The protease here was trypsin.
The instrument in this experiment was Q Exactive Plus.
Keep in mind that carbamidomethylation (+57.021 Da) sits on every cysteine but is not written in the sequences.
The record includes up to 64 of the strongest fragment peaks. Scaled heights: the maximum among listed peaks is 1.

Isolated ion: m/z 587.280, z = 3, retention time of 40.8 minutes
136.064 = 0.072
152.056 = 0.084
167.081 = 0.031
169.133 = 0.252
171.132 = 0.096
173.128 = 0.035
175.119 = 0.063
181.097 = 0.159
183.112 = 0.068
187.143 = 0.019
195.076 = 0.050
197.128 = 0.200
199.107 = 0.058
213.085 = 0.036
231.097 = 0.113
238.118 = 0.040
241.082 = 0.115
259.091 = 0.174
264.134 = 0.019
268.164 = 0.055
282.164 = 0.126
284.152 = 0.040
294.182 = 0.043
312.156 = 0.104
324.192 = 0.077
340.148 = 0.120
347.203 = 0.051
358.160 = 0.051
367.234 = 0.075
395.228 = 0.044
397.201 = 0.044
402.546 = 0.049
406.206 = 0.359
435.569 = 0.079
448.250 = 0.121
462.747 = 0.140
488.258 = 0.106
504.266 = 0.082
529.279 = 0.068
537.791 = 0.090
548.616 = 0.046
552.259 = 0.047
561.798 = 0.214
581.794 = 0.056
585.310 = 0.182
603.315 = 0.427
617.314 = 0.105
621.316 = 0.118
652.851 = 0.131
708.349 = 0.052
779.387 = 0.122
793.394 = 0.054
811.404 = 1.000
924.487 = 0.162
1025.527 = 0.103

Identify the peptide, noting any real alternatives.
EEVVT(ph)PTLPEHTATR (99%)

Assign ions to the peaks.
811.40 [y7], 603.32 [y11-H3PO4^2], 406.21 [y7^2], 561.80 [y10^2], 585.31 [y5], 259.09 [b2], 924.49 [y8], 181.10 [PT-H2O internal], 462.75 [y8^2], 652.85 [y12-H3PO4^2], 448.25 [y4], 340.15 [b3-H2O], 241.08 [b2-H2O], 231.10 [a2], 1025.53 [y9], 504.27 [y9-H2O^2], 175.12 [y1], 199.11 [PT internal], 793.39 [y7-H2O], 358.16 [b3], 347.20 [y3], 397.20 [y7-H2O^2], 284.15 [y5-H2O^2]

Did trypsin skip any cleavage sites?
No missed cleavages.

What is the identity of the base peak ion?
Ion: y7. m/z: 811.404. Corresponds to the last 7 residues (PEHTATR), charge 1+.